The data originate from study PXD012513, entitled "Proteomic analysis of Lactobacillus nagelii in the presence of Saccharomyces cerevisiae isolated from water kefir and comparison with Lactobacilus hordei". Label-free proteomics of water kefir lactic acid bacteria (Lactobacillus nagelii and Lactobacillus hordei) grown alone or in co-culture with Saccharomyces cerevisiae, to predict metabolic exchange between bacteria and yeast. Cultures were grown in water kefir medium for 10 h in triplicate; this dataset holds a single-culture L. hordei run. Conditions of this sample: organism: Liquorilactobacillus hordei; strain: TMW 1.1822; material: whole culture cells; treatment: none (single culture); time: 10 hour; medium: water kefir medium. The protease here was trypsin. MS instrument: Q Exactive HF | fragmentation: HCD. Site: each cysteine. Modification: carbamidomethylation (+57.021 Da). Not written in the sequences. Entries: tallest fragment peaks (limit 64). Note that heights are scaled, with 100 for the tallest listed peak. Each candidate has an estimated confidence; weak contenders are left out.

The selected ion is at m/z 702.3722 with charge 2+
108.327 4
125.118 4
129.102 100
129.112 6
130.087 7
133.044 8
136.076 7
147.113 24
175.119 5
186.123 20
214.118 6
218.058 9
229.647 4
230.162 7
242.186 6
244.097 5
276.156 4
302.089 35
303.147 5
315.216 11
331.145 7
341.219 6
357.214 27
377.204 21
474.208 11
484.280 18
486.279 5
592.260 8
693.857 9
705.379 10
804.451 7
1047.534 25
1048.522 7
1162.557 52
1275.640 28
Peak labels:
147.11,y1+ +K
276.16,y2+ +E
377.20,y3+ +T
705.38,y6+ +SLQ
804.45,y7+ +V
1047.53,y10+ +GAD
1162.56,y11+ +N[Deamidated]
1275.64,y12+ +L
242.19,b2+ +KL
357.21,b3+ +N[Deamidated]
129.10,y1-H2O+
130.09,y1-NH3+
693.86,precursor-NH3++
Suggested sequence: KLN[Deamidated]GADVSLQTEK
Estimated probability: 99%
Mods: deamidation on N3 | Formula: C59H102N16O23 | Monoisotopic mass: 1402.7304 Da | Error: -0.4 ppm | Explained intensity: 62% | Cleavages seen: 8 of 12 | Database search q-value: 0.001 | Source protein: D-3-phosphoglycerate dehydrogenase (BSQ49_11115, A0A3Q8CDC4) | Protein positions: 110-122 | Neutral mass: 1402.730 Da